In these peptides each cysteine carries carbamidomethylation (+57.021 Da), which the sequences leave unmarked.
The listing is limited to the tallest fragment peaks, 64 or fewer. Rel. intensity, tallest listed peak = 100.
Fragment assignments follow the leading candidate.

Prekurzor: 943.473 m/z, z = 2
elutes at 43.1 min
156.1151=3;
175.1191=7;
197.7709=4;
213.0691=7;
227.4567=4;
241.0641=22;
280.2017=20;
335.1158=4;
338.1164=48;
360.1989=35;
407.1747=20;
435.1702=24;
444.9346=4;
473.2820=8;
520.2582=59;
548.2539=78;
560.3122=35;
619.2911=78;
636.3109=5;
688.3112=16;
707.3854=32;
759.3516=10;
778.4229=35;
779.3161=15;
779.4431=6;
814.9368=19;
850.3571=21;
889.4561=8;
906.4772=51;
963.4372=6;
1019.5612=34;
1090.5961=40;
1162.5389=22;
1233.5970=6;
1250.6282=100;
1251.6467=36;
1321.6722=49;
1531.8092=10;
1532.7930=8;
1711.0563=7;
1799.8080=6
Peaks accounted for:
  175.12 y1 +R
  360.20 y3 +GQ
  473.28 y4 +L
  560.31 y5 +S
  707.39 y6 +F
  778.42 y7 +A
  906.48 y8 +Q
  1019.56 y9 +L
  1090.60 y10 +A
  1250.63 y11 +C
  1321.67 y12 +A
  1531.81 y14 +PL
  814.94 y15++ +P
  636.31 b6
  889.46 y8-NH3
  1233.60 y11-NH3
  1162.54 b11-NH3
Candidate: CPPPLACALQAFSLGQR (very high)
PTMs: only the fixed ones
Molecular formula: C82H132N24O23S2
Explained intensity: 50%
Bond coverage: 13 of 16
Source protein: Proline-, glutamic acid- and leucine-rich protein 1 (PELP1, Q8IZL8)
Protein positions: 594-610
Taxon: Homo sapiens
Residues whose order the peaks leave open: C1-P2, P4-L5, G15-Q16

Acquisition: In terms of species, the sample is from Homo sapiens. Conditions of this sample: run type: fraction series; strain: MHCC97H; material: cells; health: hepatocellular carcinoma; method: Q Exactive, data-dependent LC-MS/MS; fraction: fraction 23. For these spectra the fragmentation method was HCD.